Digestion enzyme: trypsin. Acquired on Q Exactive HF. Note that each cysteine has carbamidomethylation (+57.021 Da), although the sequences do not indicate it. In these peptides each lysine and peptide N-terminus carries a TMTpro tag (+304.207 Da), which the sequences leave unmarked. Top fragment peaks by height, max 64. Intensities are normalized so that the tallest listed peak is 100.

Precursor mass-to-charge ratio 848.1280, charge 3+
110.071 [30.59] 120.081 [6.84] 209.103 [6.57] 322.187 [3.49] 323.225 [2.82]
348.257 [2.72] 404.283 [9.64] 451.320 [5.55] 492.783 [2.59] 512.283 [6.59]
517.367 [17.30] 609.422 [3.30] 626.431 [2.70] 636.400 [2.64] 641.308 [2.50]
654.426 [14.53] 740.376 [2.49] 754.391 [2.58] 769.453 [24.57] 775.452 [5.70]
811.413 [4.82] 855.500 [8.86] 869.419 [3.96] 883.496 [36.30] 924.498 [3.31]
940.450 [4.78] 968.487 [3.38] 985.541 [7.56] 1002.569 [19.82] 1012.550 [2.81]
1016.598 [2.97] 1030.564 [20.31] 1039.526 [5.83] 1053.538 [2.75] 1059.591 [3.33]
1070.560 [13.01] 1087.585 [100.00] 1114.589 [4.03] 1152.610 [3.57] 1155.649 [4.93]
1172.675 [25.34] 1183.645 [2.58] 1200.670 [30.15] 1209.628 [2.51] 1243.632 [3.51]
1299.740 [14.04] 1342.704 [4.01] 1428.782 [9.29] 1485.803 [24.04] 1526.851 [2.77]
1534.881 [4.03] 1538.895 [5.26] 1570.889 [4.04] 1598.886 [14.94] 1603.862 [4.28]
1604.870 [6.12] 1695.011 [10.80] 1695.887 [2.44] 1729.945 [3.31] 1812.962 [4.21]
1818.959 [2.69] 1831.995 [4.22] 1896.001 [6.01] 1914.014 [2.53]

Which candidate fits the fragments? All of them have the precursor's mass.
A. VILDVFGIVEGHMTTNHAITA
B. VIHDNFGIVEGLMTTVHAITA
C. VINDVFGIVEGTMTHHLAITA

It is B, VIHDNFGIVEGLMTTVHAITA. b and y ions matched in the spectrum: 3 for A, 16 for B and 3 for C.

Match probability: 99%
Matched peaks: 110.07 immonium H | 120.08 immonium F | 209.10 HA internal | 322.19 HAI internal | 404.28 b_1 | 512.28 y_5 | 517.37 b_2 | 626.43 a_3 | 654.43 b_3 | 769.45 b_4 | 855.50 a_5 | 883.50 b_5 | 1002.57 a_6 | 1012.55 b_6-H2O | 1030.56 b_6 | 1059.59 a_7 | 1070.56 b_7-NH3 | 1087.59 b_7 | 1114.59 y_11 | 1172.68 a_8 | 1183.65 b_8-NH3 | 1200.67 b_8 | 1243.63 y_12 | 1299.74 b_9 | 1342.70 y_13 | 1428.78 b_10 | 1485.80 b_11 | 1570.89 a_12 | 1598.89 b_12 | 1812.96 b_14-H2O | 1914.01 b_15-H2O